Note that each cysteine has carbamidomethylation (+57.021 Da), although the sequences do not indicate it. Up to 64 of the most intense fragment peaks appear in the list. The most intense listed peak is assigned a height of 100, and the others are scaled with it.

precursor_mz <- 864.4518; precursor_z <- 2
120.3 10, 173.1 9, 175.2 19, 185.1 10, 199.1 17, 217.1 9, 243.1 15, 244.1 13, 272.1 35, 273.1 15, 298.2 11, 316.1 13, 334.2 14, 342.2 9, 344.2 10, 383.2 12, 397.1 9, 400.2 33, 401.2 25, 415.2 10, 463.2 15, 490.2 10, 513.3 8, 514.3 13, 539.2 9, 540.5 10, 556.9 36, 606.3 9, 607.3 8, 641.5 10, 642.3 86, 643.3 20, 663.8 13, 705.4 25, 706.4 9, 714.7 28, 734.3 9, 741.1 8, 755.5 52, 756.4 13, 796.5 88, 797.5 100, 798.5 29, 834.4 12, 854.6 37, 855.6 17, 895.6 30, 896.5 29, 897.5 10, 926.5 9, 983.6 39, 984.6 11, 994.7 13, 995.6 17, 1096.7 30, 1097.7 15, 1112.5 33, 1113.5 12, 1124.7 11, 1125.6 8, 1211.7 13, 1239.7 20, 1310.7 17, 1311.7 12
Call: DGVFADEVVPVSIPQR
ID confidence: firm, 99%
Also possible: none in contention
Molecular formula: C77H122N20O25
Share of listed intensity explained: 23%
Cleavages seen: 9 of 15
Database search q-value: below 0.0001
Measured neutral mass: 1726.889 Da
Residues whose order the peaks leave open: D1-G2, F4-A5, D6-E7, P10-S12, P14-Q15
Peak assignments:
- Imm-F, 120.3
- b2+, 173.1
- y1+, 175.2
- b3+, 272.1
- y3-NH3+, 383.2
- y3+, 400.2
- b5+, 490.2
- y4+, 513.3
- b7+, 734.3
- y7+, 796.5
- y8+, 895.6
- y9+, 994.7
- b13-H2O+, 1310.7
- b13-H2O+ 13C, 1311.7

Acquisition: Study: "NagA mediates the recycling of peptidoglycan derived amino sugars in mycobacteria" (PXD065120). Sample species: Mycolicibacterium smegmatis. Sample details: material: whole cells; medium: Middlebrook 7H9; time: mid-exponential phase (OD600 0.8); genotype: wild type. Protease for the digest: trypsin. The data come from Orbitrap Fusion. The fragment scans are low resolution (about ±0.5 m/z).